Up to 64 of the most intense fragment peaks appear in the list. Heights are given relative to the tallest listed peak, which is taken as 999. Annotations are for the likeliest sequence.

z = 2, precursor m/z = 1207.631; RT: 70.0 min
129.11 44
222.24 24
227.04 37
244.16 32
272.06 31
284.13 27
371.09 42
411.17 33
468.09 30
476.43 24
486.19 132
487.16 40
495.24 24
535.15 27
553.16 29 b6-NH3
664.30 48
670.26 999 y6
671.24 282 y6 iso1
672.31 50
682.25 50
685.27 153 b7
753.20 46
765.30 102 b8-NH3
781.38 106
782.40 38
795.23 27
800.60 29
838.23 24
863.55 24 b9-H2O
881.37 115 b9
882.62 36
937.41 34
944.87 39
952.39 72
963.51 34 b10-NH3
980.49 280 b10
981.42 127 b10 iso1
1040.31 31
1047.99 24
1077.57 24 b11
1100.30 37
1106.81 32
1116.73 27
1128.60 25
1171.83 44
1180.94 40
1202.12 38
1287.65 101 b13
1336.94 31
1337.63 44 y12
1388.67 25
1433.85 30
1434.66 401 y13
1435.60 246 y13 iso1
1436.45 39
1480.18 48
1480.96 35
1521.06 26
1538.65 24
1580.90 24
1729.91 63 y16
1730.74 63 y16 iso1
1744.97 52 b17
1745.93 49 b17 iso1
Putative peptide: AKPSSVDPVVPPIPMNDPPPGFR [very likely, 90%]
Mods: none; Molecular formula: C110H172N28O31S; Calculated mass: 2413.2464 Da; Explained intensity: 65%; Bonds covered: 6 of 22; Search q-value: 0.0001; Source protein: Pyruvate carboxylase (LOC108715122, A0A1L8GCZ4); Location: 520-542; Residues whose order the peaks leave open: A1-D7, P8-V9, P12-I13, P14-D17, P18-R23

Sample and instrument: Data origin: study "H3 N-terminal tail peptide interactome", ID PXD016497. Species: Xenopus laevis. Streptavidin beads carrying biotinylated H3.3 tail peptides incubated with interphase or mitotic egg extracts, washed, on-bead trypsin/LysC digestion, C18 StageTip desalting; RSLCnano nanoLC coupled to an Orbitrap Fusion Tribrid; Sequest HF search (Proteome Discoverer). Sample details: material: egg extract; extract: biotinylated H3.3 N-terminal tail peptide pull-down, streptavidin beads. The protein sample was treated with trypsin for digestion. The technique used to fragment the peptides was HCD. Fragment masses are of low resolution, good to about 0.5 m/z.